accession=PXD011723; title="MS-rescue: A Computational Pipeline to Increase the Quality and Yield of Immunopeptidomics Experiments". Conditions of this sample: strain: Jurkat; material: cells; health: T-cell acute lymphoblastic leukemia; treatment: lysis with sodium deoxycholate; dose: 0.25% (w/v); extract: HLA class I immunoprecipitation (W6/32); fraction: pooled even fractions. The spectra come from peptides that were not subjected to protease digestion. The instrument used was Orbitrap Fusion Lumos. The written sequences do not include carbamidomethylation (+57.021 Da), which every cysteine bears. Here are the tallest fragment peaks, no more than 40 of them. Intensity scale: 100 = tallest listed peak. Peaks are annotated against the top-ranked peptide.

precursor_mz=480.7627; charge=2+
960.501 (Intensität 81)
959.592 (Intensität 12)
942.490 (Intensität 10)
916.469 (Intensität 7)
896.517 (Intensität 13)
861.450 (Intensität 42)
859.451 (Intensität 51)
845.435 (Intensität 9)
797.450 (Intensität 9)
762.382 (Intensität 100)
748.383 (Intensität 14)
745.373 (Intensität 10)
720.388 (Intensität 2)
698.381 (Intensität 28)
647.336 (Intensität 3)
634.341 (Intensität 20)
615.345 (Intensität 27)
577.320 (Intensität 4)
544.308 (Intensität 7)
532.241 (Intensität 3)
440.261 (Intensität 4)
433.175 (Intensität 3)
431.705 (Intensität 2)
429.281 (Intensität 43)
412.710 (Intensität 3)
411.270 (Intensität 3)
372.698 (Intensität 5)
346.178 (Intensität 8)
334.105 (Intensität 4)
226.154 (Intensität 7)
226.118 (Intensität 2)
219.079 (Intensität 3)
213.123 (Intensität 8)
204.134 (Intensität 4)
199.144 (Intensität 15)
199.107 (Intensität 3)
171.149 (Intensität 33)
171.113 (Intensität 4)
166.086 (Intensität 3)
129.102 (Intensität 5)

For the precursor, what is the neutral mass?
Using (m/z − 1.00728) × 2, the mass is 959.511 Da.

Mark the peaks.
y7	762.382
y4	429.281
y8	861.450
a2	171.149
y7-CH4SO	698.381
y6	615.345
b2	199.144
y8-CH4SO	797.450
b3	346.178
int. PK	226.154
y5	544.308
y1-H2O	129.102
int. M(ox)AD	334.105
y2	204.134
int. M(ox)A	219.079
b5	532.241
y4-H2O	411.270
int. VM(ox)AD	433.175

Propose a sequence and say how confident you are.
VVM(ox)ADPKGK
Probability correct: 0.99

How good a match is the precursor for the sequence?
That is an error of -0.2 ppm, since the calculated m/z is 480.7628.